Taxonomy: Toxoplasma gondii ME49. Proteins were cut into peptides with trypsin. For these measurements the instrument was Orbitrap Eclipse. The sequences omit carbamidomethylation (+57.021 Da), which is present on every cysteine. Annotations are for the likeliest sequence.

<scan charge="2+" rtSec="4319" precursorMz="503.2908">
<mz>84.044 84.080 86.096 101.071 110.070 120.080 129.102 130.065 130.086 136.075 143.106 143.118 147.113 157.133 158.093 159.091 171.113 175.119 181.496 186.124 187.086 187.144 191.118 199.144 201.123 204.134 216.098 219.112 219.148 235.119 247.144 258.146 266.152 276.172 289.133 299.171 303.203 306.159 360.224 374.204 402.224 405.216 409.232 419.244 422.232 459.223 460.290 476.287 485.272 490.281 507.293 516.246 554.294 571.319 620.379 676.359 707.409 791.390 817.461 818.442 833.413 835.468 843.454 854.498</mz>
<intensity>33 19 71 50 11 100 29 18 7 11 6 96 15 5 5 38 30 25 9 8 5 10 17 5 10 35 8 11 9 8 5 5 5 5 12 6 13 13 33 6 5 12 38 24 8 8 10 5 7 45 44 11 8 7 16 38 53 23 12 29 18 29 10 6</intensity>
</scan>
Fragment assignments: {"y(1) +K": 147.113, "y(2) +G": 204.134, "y(3) +V": 303.203, "y(4) +G": 360.224, "y(5) +F": 507.293, "y(6) +L": 620.379, "y(7) +S": 707.409, "y(8) +Q": 835.468, "b(2) +GL": 171.113, "b(3) +Q": 299.171, "y(1)-H2O": 129.102, "y(1)-NH3": 130.086, "y(2)-H2O": 186.124, "y(8)-H2O": 817.461, "y(8)-NH3": 818.442, "y(8)-H2O++": 409.232, "a(2)": 143.118, "int SL": 201.123, "int QS": 216.098, "int SLFG": 405.216, "imm. Q-NH3": 84.044, "imm. K-NH3": 84.080, "imm. L/I": 86.096, "imm. Q": 101.071, "imm. F": 120.080}
Putative IDs:
1. GLQSLFGVGK - near certain
Calculated monoisotopic mass: 1004.5655 Da
Share of listed intensity explained: 63%
Backbone bonds with an ion: 8 of 9
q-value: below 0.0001
Organism: Toxoplasma gondii
Order not shown by the fragments: G1-L2